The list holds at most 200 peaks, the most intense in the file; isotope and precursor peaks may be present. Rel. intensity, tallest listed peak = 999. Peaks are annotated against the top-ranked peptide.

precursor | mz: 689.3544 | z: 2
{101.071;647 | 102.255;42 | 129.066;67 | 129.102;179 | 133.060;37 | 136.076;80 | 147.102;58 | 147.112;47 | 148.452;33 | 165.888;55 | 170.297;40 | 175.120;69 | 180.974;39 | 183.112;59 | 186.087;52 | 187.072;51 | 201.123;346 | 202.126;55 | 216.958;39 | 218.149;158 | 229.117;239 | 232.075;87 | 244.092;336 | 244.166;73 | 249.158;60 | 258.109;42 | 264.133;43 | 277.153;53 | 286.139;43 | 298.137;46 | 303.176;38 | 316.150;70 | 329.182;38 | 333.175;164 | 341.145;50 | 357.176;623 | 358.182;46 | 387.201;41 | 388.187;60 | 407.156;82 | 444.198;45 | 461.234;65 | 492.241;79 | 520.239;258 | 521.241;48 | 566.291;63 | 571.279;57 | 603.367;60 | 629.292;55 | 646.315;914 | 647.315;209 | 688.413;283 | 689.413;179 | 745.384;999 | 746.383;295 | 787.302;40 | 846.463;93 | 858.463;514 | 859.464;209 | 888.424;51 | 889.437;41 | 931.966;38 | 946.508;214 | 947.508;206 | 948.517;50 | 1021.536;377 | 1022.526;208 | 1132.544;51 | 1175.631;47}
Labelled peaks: 147.112 (y1 +K) | 218.149 (y2 +A) | 333.175 (y3 +D) | 461.234 (y4 +Q) | 646.315 (y6 +GQ) | 745.384 (y7 +V) | 858.463 (y8 +I) | 1021.536 (y9 +Y) | 229.117 (b2 +LD) | 357.176 (b3 +Q) | 520.239 (b4 +Y) | 129.102 (y1-18) | 316.150 (y3-17) | 571.279 (y5-18) | 629.292 (y6-17) | 566.291 (y10-18^2+) | 201.123 (a2) | 329.182 (a3) | 492.241 (a4) | 186.087 (GQ internal) | 187.072 (DA internal) | 244.092 (DQ internal) | 249.158 (YI-28 internal) | 277.153 (YI internal) | 407.156 (DQY internal) | 101.071 (immonium Q) | 136.076 (immonium Y) | 202.126 (a2 iso1) | 358.182 (b3 iso1) | 521.241 (b4 iso1) | 647.315 (y6 iso1) | 746.383 (y7 iso1) | 859.464 (y8 iso1)
Call: LDQYIVGQQDAK
Estimated probability: 0.99
Modifications: none
Molecular formula: C60H96N16O21
Monoisotopic mass: 1376.6936 Da
Explained intensity: 74%
Backbone bonds with an ion: 9 of 11
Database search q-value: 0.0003
Protein's organism: Bacillus amyloliquefaciens
Neutral mass: 1376.694 Da
Stretches of unproven order: L1-D2, G7-Q8

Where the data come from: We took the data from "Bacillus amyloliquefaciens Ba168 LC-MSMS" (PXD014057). The sample under study is from Bacillus amyloliquefaciens. Sample details: strain: Ba168 (CGMCC 6462); material: culture supernatant proteins; medium: inorganic nitrogen medium (glucose, ammonium sulfate); time: 72 h; extract: ammonium sulfate precipitate, tryptic digest. Digest: trypsin. The instrument in this experiment was Q Exactive.